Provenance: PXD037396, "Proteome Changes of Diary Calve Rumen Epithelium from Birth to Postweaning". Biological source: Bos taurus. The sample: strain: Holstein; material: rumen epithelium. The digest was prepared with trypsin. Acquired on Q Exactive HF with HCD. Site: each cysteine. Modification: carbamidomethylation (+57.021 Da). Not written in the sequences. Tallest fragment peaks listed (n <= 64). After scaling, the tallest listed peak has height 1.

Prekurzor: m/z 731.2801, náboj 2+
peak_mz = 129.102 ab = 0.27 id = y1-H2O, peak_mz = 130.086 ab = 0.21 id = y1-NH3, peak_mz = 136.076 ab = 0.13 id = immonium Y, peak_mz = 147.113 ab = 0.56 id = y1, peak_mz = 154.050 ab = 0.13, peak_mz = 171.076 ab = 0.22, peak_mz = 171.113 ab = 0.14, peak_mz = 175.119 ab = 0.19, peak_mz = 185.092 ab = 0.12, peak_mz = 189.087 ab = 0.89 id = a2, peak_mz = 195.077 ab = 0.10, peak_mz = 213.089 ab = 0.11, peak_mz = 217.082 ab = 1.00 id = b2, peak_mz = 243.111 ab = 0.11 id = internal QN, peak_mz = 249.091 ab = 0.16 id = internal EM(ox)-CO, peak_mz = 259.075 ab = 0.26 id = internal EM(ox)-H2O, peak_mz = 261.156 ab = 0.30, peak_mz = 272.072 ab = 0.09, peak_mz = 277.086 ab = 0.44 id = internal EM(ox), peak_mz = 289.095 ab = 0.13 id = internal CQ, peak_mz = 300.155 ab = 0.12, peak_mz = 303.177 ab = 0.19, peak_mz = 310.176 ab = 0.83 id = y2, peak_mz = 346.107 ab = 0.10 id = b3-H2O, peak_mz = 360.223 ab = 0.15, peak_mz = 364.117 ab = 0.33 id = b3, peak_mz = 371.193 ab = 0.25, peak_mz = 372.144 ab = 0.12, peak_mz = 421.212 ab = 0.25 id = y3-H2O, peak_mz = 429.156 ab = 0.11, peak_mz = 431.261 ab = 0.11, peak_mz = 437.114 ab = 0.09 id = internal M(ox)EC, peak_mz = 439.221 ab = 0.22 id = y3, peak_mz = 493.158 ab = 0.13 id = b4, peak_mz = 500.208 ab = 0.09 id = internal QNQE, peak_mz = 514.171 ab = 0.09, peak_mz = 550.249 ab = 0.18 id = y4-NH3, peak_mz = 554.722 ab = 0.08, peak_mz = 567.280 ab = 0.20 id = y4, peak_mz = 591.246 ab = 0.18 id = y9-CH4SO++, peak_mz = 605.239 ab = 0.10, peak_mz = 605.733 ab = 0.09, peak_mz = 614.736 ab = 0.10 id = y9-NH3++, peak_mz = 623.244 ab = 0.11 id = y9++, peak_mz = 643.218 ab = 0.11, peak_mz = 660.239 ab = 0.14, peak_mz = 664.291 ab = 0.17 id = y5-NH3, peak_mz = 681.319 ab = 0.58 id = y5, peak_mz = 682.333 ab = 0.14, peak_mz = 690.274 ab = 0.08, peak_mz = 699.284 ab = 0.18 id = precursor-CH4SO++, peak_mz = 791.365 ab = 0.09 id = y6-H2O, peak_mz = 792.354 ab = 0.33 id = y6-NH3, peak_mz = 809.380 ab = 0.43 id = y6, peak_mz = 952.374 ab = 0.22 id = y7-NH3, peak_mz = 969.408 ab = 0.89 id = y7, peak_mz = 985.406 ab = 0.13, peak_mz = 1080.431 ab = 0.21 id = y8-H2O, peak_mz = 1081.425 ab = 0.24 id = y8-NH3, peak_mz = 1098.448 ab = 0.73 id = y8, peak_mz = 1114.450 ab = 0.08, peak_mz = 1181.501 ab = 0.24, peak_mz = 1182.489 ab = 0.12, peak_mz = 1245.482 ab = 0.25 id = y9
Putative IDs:
1. SEM(ox)ECQNQEYK (0.99)
Explained intensity: 75%
Precursor neutral mass: 1460.546 Da
Order not fixed by the main ion series: S1-E2